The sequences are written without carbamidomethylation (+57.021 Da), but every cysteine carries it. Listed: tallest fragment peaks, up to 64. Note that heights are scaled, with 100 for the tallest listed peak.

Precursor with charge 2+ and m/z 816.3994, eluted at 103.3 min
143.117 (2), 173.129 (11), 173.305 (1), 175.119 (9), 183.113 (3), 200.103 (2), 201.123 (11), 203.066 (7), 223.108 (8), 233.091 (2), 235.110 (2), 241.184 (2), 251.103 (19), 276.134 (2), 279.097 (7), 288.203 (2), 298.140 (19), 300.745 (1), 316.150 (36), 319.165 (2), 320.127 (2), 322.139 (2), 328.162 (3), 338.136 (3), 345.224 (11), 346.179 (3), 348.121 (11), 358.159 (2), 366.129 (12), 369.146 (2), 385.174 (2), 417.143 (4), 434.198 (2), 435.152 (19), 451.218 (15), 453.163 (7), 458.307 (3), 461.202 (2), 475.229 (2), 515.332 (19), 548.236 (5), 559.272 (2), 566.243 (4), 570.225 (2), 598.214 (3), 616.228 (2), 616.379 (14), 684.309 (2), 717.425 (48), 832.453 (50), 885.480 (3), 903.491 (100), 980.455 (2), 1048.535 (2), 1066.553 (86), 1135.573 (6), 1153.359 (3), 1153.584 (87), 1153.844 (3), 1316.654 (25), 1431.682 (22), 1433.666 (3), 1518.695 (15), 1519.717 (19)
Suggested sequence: ISDYSYADTTGLGIR [99%]
Modified residues: none
Elemental formula: C71H110N18O26
Monoisotopic mass: 1630.7839 Da
Error: +0.2 ppm
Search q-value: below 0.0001
Protein match: Uncharacterized protein (Bd2483, Q6MKC1)
Protein's organism: Bdellovibrio bacteriovorus
Order not shown by the fragments: none
Fragment annotation: 173.129: a2 | 175.119: y1 | 183.113: b2-H2O | 201.123: b2 | 203.066: int. SD | 223.108: int. YS-CO | 233.091: int. YS-H2O | 251.103: int. YS | 279.097: int. DY | 288.203: y2 | 298.140: b3-H2O | 316.150: b3 | 322.139: int. SYA | 345.224: y3 | 348.121: int. SDY-H2O | 366.129: int. SDY | 453.163: int. SDYS | 458.307: y4 | 461.202: b4-H2O | 515.332: y5 | 548.236: b5-H2O | 566.243: b5 | 616.379: y6 | 717.425: y7 | 832.453: y8 | 885.480: y9-H2O | 903.491: y9 | 1048.535: y10-H2O | 1066.553: y10 | 1135.573: y11-H2O | 1153.584: y11 | 1316.654: y12 | 1431.682: y13 | 1518.695: y14

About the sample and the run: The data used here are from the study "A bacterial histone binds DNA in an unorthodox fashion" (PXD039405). Experimental condition: organism: Bdellovibrio bacteriovorus; material: cells; extract: whole cell extract; method: Q Exactive, HCD, 120 min gradient. Enzymatic digestion was performed using trypsin. Ion dissociation was performed by HCD.